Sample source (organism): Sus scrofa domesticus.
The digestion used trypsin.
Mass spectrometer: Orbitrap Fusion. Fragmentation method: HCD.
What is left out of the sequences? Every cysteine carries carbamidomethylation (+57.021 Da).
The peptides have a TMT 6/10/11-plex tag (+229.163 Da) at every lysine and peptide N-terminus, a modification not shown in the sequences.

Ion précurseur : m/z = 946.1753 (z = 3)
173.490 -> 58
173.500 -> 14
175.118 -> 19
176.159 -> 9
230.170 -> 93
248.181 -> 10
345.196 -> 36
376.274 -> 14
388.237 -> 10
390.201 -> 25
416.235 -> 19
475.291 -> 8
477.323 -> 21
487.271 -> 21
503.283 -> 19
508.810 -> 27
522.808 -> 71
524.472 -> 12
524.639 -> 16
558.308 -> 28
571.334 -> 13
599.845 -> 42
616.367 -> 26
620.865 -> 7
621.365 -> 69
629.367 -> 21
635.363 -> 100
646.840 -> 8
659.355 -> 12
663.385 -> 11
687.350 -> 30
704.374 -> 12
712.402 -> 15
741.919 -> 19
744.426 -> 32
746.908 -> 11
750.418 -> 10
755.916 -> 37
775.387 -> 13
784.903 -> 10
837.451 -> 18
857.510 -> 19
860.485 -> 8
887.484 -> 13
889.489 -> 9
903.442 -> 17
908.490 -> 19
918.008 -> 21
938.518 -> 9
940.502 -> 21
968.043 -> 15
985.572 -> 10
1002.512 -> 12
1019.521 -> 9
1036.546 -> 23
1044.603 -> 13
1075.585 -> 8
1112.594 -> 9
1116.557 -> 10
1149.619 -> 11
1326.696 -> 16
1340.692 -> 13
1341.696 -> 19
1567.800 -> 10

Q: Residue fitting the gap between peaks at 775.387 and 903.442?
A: Here the gap is 128.055, a match for glutamine (Q) with its residue mass of 128.059.

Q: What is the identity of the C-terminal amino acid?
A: That is arginine (R).

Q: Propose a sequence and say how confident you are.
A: DAAAEKPGAPGSPLNVQCLNVNR [99%]

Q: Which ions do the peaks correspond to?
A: b9++ 635.363, cleaved tag 230.170, b6++ 522.808, b8++ 599.845, b12++ 755.916, b1 345.196, b5 687.350, b4 558.308, b15++ 918.008, b3 487.271, p-NH3+++ 940.502, y1 175.118, b2 416.235, y7 903.442, y11 1326.696, b11++ 712.402, y6 775.387, b6 1044.603, b7++ 571.334, y8 1002.512, a5 659.355, b12-H2O++ 746.908, y14 1567.800, y9 1116.557, y18++ 1075.585
Likely interfering peptide: CLLQIQASSGETK, charge 2, m/z 947.03; its peaks: y1 376.274, y2 477.323, b2 503.283, b3 616.367, y4 663.385, b4 744.426, y5 750.418, y6 837.451, b5 857.510, y7 908.490, b6 985.572, y8 1036.546